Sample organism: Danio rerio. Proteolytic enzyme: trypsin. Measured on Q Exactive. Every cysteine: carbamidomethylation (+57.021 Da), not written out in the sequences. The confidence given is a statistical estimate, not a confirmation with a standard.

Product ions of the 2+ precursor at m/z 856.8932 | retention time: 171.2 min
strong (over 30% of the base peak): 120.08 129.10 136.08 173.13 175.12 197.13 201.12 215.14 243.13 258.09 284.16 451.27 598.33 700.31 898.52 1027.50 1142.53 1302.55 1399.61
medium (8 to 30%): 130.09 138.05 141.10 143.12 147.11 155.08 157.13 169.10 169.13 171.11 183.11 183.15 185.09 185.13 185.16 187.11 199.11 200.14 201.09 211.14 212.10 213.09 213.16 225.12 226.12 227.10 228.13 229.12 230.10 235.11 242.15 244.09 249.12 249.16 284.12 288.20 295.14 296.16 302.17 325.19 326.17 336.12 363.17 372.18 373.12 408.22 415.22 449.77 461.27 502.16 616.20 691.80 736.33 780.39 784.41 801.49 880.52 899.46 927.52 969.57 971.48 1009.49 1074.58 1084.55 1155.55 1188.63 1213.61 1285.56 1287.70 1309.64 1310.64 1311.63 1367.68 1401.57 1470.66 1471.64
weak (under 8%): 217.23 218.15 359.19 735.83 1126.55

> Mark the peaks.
{"y(1)": 175.12, "y(2)": 288.20, "y(3)": 451.27, "y(4)": 598.33, "y(5)": 784.41, "y(7)": 1027.50, "y(8)": 1142.53, "y(9)": 1302.55, "y(10)": 1399.61, "y(10)^2": 700.31, "y(11)^2": 735.83, "b(2)": 243.13, "y(7)-18": 1009.49, "y(10)-17^2": 691.80, "b(2)-18": 225.12, "b(3)-18": 296.16, "a(2)": 215.14, "int AP-28": 141.10, "int LA-28": 157.13, "int AP": 169.10, "int LA": 185.13, "int PC-28": 230.10, "int EN": 244.09, "int PC": 258.09, "int PCD": 373.12, "int PCDE": 502.16, "int PCDEN": 616.20, "immonium F": 120.08, "immonium Y": 136.08, "y(11)^2 13C": 736.33}

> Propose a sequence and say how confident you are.
1) ELAPCDENWFYIR: 0.99